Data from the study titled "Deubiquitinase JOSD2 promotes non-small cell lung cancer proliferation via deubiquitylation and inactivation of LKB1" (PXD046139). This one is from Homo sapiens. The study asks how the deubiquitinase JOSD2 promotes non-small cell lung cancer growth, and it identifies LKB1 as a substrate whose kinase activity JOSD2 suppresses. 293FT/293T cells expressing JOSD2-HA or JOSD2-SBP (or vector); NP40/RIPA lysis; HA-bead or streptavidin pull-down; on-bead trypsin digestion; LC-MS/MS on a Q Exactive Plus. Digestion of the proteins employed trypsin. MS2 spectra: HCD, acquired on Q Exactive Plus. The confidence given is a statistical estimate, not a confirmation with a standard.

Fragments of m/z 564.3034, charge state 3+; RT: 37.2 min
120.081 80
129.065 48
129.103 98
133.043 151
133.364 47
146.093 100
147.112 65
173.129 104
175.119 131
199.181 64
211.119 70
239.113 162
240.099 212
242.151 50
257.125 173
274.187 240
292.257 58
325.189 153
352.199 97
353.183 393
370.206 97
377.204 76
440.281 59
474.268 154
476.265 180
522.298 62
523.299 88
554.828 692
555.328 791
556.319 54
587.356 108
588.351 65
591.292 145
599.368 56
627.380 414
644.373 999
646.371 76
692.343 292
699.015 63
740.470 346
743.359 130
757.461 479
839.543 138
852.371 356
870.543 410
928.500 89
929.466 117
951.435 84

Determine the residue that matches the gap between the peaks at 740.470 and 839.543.
The gap equals 99.073 and corresponds to valine (V), which has a residue mass of 99.068.

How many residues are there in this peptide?
Residues: 15.

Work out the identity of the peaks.
b6 627.38 | y7 852.37 | b7 740.47 | y6 692.34 | y4 476.27 | imm(C(cam)) 133.04 | y5 591.29 | b8 839.54 | y1 175.12 | y8 951.44

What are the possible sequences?
KLQSGILVC(+57.02)TDVMAR
Confidence: 99%